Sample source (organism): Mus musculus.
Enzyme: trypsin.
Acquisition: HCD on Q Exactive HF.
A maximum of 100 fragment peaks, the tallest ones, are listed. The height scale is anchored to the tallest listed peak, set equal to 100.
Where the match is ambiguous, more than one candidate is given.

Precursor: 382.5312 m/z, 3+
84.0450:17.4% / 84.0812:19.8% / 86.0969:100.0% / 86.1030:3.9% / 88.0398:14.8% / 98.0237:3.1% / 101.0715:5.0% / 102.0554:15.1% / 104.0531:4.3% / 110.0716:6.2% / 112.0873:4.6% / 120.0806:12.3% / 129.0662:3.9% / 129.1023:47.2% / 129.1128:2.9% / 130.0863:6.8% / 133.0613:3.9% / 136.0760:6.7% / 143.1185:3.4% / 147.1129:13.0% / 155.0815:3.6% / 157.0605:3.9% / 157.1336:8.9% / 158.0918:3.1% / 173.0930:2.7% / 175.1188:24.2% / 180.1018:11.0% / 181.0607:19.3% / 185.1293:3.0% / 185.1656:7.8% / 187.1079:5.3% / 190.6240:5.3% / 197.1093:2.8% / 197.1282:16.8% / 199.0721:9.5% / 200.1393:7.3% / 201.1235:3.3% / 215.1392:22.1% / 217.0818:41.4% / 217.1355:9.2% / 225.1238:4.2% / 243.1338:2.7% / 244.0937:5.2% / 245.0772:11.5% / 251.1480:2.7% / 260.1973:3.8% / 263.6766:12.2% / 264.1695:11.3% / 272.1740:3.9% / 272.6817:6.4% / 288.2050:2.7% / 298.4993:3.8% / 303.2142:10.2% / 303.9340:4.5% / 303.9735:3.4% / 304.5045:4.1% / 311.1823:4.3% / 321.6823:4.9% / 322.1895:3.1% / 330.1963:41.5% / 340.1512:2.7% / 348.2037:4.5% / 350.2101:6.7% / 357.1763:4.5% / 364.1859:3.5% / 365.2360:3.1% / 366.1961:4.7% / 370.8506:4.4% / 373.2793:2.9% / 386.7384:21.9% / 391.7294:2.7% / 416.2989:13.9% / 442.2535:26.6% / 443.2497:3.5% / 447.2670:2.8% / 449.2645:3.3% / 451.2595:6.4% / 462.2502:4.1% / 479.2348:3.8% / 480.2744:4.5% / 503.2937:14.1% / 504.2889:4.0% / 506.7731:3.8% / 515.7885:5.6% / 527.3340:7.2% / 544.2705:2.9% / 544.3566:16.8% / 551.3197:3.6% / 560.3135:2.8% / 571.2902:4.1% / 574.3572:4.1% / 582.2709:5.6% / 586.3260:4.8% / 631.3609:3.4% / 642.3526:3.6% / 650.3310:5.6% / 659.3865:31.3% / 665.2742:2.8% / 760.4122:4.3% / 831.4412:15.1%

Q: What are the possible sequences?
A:
1. DEEIDQLKR: 99%

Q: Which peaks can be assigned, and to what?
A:
  175.12 y1+
  303.21 y2+
  416.30 y3+
  544.36 y4+
  272.68 y4++
  659.39 y5+
  330.20 y5++
  386.74 y6++
  451.26 y7++
  245.08 b2+
  158.09 y1-NH3+
  200.14 y3-NH3++
  527.33 y4-NH3+
  264.17 y4-NH3++
  642.35 y5-NH3+
  321.68 y5-NH3++
  442.25 y7-H2O++
  506.77 y8-H2O++
  88.04 a1+
  217.08 a2+
  215.14 EI-CO internal
  225.12 EI-H2O internal
  243.13 EI internal
  244.09 DQ internal
  357.18 IDQ internal
  84.05 immonium E-H2O
  84.08 immonium K-NH3
  86.10 immonium L/I
  101.07 immonium Q
  102.06 immonium E
  112.09 immonium R-NH3
  129.11 immonium R

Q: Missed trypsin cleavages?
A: Missed cleavage count: 1; located after K8.

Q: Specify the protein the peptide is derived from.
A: Myosin-2 (Myh2, G3UW82), residues 1587 to 1595; it is shared, with other genes numbering 3.